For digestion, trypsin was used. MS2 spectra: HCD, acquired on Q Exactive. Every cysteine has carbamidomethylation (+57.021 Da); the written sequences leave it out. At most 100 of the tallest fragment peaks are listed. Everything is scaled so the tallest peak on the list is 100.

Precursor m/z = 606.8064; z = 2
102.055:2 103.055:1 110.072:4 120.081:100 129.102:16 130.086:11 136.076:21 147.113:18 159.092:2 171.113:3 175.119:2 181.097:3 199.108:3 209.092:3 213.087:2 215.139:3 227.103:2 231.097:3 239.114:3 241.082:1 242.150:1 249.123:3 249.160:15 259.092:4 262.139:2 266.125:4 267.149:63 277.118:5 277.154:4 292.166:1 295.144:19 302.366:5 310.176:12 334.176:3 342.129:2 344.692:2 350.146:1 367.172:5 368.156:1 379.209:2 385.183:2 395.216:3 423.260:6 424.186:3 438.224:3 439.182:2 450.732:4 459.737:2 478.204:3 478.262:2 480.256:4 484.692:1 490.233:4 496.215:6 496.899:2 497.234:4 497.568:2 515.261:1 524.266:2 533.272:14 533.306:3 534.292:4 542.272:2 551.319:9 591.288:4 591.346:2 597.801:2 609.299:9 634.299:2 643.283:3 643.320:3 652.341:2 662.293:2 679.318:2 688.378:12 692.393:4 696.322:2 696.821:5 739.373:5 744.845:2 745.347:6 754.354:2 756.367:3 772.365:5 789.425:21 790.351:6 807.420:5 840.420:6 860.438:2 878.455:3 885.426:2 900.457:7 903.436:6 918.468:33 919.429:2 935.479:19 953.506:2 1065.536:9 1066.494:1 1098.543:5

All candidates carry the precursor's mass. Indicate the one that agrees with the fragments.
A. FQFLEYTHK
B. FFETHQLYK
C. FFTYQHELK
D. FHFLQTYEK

B, that is, FFETHQLYK.

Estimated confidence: confident
Assigned peaks:
y1	147.113
y2	310.176
y3	423.260
y4	551.319
y5	688.378
y5++	344.692
y6	789.425
y6++	395.216
y7	918.468
y7++	459.737
y8	1065.536
y8++	533.272
b2	295.144
b3	424.186
b5	662.293
b6	790.351
b7	903.436
b8	1066.494
y1-H2O	129.102
y1-NH3	130.086
y2-H2O	292.166
y4-H2O	533.306
y4-NH3	534.292
y7-H2O	900.457
y7-H2O++	450.732
y8-H2O++	524.266
b7-H2O	885.426
a2	267.149
a5	634.299
parent-H2O++	597.801
ET-H2O internal	213.087
ET internal	231.097
TH internal	239.114
QL internal	242.150
FE-CO internal	249.123
LY-CO internal	249.160
HQ internal	266.125
FE internal	277.118
LY internal	277.154
ETH-H2O internal	350.146
THQ internal	367.172
ETH internal	368.156
HQL internal	379.209
THQL internal	480.256
ETHQ internal	496.215
HQLY internal	542.272
immonium E	102.055
immonium H	110.072
immonium F	120.081
immonium Y	136.076